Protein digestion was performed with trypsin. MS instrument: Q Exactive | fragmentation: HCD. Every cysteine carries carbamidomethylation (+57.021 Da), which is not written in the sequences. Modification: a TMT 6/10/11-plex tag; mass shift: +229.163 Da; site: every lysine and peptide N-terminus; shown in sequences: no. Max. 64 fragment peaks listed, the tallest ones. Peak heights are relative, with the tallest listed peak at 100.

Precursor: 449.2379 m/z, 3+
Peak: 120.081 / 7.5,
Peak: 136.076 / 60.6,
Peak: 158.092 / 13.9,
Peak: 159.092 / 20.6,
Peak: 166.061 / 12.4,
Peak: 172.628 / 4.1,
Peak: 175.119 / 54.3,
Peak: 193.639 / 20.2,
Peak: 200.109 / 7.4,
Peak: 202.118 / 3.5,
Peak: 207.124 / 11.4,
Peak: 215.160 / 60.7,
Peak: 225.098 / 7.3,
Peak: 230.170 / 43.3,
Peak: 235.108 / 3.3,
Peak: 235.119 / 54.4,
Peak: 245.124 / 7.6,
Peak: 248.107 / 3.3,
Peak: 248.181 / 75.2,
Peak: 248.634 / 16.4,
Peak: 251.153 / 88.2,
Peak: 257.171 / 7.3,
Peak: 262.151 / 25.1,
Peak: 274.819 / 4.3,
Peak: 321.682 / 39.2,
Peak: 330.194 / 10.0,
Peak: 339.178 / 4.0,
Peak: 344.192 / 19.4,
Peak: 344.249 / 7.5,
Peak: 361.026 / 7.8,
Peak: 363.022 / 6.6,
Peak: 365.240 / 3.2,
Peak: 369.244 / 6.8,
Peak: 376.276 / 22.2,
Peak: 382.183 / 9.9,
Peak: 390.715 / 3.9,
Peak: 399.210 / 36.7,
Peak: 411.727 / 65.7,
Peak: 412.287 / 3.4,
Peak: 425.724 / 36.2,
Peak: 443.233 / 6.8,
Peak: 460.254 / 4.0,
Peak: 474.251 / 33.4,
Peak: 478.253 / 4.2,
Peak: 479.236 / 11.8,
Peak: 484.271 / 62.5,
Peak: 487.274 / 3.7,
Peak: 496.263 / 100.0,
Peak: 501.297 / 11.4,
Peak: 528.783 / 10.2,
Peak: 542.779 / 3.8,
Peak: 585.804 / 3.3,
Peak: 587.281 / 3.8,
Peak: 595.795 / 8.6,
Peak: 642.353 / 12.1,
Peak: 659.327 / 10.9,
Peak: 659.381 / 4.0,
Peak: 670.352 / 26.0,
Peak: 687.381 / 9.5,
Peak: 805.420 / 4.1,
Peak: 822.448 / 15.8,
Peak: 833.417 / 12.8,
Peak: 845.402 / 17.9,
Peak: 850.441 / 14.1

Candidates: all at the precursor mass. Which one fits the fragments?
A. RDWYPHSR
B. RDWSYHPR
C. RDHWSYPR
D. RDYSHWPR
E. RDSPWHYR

(A)
A count of matched b and y ions gives 17 for A, 8 for B, 5 for C, 5 for D and 5 for E.

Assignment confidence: 99%
Peak assignments:
m/z 136.076: imm(Y)
m/z 158.092: y1-17
m/z 159.092: imm(W)
m/z 175.119: y1
m/z 193.639: b1^2
m/z 200.109: y3^2
m/z 207.124: internal PH-28
m/z 225.098: internal HS
m/z 230.170: intact tag
m/z 235.119: internal PH
m/z 245.124: y2-17
m/z 248.634: y4^2
m/z 251.153: b2^2
m/z 262.151: y2
m/z 344.192: b3^2
m/z 382.183: y3-17
m/z 399.210: y3
m/z 425.724: b4^2
m/z 443.233: p-18^3
m/z 474.251: b5^2
m/z 478.253: y4-18
m/z 479.236: y4-17
m/z 484.271: b2-17
m/z 496.263: y4
m/z 501.297: b2
m/z 542.779: b6^2
m/z 659.327: y5
m/z 659.381: a3
m/z 670.352: b3-17
m/z 687.381: b3
m/z 822.448: a4
m/z 833.417: b4-17
m/z 845.402: y6
m/z 850.441: b4